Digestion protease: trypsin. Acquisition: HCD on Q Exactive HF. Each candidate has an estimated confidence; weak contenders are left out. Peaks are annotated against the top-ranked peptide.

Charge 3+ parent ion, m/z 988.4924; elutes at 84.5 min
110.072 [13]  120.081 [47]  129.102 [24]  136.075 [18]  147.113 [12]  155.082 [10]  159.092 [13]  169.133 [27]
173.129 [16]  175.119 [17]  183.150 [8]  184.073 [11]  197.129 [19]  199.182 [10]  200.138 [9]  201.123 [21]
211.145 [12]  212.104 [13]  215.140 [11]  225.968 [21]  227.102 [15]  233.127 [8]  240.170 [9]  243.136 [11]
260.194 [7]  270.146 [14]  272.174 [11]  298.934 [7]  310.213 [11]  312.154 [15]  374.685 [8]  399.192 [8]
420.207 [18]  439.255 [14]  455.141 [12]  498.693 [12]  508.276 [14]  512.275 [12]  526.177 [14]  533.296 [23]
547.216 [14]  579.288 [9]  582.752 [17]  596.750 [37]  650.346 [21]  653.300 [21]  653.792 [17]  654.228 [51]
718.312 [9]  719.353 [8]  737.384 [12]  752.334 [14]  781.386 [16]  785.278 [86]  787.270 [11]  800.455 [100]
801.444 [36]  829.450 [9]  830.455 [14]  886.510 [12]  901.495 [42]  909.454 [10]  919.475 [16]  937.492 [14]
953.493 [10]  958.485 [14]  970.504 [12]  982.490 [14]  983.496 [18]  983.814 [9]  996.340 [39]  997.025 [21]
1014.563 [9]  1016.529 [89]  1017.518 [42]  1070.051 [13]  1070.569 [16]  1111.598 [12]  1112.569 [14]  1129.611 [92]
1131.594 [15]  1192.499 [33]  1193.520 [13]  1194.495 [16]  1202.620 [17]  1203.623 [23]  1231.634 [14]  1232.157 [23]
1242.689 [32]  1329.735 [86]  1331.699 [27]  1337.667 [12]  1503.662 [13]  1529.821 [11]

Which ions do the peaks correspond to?
- F immonium, 120.081
- y1-H2O, 129.102
- y1, 147.113
- int. PG, 155.082
- int. PV-CO, 169.133
- int. SI-CO, 173.129
- int. PV, 197.129
- int. SI, 201.123
- int. PN, 212.104
- int. LE-CO, 215.140
- int. LE, 243.136
- int. PVL, 310.213
- y4, 420.207
- int. PVLE, 439.255
- b3, 455.141
- b4, 526.177
- y5, 533.296
- int. PNPVLE, 650.346
- b5, 654.228
- b6, 785.278
- y8, 800.455
- y9, 901.495
- parent-H2O³⁺, 982.490
- y10, 1016.529
- y11-H2O, 1111.598
- y11-NH3, 1112.569
- y11, 1129.611
- b10, 1192.499
- y12, 1242.689
- y13, 1329.735
- b13-H2O, 1503.662
- y15, 1529.821

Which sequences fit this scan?
FM(ox)C(cam)AQMPNPVLESISIIDTPGILSGEK
Assignment confidence: 99%

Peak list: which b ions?
b3, b4, b5, b6 and b10.